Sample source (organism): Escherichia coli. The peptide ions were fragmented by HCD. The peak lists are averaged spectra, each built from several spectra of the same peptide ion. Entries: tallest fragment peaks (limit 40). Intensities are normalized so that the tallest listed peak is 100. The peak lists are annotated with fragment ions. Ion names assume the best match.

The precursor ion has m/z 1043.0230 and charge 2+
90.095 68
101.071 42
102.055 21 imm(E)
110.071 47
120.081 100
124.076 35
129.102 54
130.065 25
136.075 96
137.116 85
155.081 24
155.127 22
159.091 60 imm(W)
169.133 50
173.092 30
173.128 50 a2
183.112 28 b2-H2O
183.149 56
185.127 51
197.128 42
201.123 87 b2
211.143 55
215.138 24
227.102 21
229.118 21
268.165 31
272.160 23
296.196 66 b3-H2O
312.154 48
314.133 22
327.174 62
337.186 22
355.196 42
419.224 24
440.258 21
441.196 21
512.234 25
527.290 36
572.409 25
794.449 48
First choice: LSLATPVDEAWDGPLSLN[Deamidated]GK[Deamidated] - 0.60 or something unlisted - 0.40